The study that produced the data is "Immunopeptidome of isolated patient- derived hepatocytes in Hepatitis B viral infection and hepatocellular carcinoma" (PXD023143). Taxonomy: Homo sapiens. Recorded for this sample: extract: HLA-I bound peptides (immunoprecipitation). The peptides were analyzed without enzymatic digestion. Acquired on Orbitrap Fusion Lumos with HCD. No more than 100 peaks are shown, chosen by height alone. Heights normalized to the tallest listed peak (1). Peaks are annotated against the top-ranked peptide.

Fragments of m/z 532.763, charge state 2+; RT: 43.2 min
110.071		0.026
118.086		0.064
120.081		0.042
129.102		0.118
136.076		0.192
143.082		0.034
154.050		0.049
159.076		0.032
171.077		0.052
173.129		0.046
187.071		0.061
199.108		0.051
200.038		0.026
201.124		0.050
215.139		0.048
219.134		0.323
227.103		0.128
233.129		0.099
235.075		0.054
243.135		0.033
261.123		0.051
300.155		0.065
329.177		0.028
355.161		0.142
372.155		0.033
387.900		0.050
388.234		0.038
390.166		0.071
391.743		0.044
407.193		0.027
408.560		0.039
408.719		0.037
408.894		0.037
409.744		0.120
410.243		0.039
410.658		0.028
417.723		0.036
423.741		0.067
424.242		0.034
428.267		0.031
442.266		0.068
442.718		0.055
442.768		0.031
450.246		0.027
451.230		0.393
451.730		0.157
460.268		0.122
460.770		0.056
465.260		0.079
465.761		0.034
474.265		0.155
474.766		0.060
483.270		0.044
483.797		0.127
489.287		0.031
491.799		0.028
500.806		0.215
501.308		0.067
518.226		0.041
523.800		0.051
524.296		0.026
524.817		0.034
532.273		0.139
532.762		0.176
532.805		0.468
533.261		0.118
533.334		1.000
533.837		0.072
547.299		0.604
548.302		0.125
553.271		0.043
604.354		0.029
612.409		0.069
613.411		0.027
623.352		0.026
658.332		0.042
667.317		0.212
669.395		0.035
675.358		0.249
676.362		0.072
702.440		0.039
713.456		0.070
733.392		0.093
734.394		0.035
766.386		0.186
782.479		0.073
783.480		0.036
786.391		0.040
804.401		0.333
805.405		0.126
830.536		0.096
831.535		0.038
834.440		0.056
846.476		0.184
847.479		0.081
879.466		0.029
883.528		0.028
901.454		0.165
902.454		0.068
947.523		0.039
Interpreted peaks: imm. F = 120.081, imm. Y = 136.076, a2 = 233.129, b2 = 261.123, PEQ internal = 355.161, b3-H2O = 372.155, b3 = 390.166, y8-NH3 2+ = 442.718, y4 = 450.246, y8 2+ = 451.230, y8 2+ iso1 = 451.730, b4 = 518.226, precursor 2+ = 532.762, precursor 2+ iso1 = 533.261, y5 = 547.299, y5 iso1 = 548.302, y6-NH3 = 658.332, y6 = 675.358, y6 iso1 = 676.362, y7-H2O = 786.391, y7 = 804.401, y7 iso1 = 805.405, y8 = 901.454, y8 iso1 = 902.454
Proposed peptide: YPEQPGRFA [99%]
Chemical formula: C49H69N13O14; Cleavages seen: 5 of 8; Precursor neutral mass: 1063.511 Da
Likely also present: SM[Oxidation]KKIEITV (2+), giving y1 = 118.086, y2 = 219.134, b2 = 235.075, y6 = 702.440, b6 = 733.392, y7 = 830.536, b7 = 846.476, b8 = 947.523